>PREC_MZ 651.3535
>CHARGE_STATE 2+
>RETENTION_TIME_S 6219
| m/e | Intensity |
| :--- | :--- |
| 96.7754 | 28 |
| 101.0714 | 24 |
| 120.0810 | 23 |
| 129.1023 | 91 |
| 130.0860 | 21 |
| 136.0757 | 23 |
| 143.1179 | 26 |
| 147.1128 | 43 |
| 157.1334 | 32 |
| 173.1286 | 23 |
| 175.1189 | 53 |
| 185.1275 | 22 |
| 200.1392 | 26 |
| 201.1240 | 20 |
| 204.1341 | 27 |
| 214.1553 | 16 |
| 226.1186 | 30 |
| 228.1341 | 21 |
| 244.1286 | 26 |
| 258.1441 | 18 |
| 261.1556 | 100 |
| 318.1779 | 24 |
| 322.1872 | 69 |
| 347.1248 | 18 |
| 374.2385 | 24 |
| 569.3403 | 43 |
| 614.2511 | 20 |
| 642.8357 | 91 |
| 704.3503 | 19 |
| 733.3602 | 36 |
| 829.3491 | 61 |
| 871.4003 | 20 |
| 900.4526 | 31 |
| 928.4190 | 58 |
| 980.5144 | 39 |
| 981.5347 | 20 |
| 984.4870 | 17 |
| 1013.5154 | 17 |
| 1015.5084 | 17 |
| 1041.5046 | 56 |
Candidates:
1. RLGLEPGQEFR | 0.90
Mods: none; Calculated mass: 1300.6888 Da; Share of listed intensity explained: 28%; Bonds covered: 3 of 10
Interpreted peaks:
y1: 175.12
y2: 322.19
y6: 733.36
b5: 569.34
b9: 980.51
precursor-NH3++: 642.84
Q immonium: 101.07
F immonium: 120.08

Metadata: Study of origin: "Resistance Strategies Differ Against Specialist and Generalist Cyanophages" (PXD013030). The sample: organism: Synechococcus; treatment: cyanophage infection. The proteins underwent trypsin digestion. For these measurements the instrument was Q Exactive and fragmentation was done by HCD.